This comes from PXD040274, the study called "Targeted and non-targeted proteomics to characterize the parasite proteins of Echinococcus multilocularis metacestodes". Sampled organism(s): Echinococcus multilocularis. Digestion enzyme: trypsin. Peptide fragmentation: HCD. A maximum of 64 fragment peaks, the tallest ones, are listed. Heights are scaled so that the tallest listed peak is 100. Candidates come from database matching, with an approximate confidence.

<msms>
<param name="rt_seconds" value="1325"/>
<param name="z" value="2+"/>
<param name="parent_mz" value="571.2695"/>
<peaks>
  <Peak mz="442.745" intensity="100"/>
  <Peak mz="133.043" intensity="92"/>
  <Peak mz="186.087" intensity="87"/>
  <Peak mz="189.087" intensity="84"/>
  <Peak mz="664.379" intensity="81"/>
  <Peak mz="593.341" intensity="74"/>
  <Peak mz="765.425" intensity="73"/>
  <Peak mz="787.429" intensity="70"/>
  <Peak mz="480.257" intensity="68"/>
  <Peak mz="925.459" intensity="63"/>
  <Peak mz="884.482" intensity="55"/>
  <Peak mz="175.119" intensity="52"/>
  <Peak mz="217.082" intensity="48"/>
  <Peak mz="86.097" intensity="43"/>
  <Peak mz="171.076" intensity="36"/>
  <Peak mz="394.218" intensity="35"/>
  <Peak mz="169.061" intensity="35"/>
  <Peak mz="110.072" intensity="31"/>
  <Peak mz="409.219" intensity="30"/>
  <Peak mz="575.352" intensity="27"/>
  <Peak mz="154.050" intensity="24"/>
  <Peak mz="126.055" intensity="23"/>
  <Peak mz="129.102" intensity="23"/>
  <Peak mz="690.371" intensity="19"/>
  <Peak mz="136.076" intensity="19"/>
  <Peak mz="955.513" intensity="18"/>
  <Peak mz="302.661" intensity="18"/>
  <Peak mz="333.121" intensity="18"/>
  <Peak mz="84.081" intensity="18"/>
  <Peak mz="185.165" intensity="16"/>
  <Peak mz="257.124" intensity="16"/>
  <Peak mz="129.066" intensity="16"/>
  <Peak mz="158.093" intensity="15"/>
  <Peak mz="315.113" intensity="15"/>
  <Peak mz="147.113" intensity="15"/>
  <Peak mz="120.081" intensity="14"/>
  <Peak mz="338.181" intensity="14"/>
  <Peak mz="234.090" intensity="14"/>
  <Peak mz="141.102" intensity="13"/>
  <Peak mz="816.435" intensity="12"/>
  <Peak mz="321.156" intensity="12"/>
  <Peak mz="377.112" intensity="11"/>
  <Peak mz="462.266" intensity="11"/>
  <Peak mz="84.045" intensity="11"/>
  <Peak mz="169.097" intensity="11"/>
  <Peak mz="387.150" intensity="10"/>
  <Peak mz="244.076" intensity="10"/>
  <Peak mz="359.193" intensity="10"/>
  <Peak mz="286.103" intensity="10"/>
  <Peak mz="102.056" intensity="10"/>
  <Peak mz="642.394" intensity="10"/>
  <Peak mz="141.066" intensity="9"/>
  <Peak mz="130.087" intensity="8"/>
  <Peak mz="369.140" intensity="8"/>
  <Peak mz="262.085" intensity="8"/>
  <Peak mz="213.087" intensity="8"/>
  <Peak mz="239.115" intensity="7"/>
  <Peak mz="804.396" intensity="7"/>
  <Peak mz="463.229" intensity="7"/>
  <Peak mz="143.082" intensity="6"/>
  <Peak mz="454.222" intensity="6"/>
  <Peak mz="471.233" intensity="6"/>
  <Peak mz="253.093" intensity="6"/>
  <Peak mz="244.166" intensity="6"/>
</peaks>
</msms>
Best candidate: SEC[Carbamidomethyl]TALAAYR
Probability: 0.99
Modifications: carbamidomethylation on C3 | Monoisotopic mass: 1140.5234 Da | Precursor error: +1.0 ppm | Cleavages seen: 8 of 9 | Protein's organism: Echinococcus multilocularis | Precursor neutral mass: 1140.524 Da
Peak assignments: 84.045 (immonium E-H2O), 86.097 (immonium L/I), 102.056 (immonium E), 133.043 (immonium C(cam)), 136.076 (immonium Y), 143.082 (int. AA), 158.093 (y1-NH3), 175.119 (y1), 189.087 (a2), 217.082 (b2), 234.090 (int. C[Carbamidomethyl]T-CO), 244.076 (int. C[Carbamidomethyl]T-H2O), 262.085 (int. C[Carbamidomethyl]T), 315.113 (int. C[Carbamidomethyl]TA-H2O), 321.156 (y2-NH3), 333.121 (int. C[Carbamidomethyl]TA), 338.181 (y2), 377.112 (b3), 409.219 (y3), 454.222 (y8-H2O++), 463.229 (y8++), 480.257 (y4), 593.341 (y5), 664.379 (y6), 765.425 (y7), 925.459 (y8)
Probable second peptide in the scan: GQAPPDLSTVR (2+), giving 186.087 (b2), 257.124 (b3), 462.266 (y4), 575.352 (y5), 787.429 (y7), 884.482 (y8)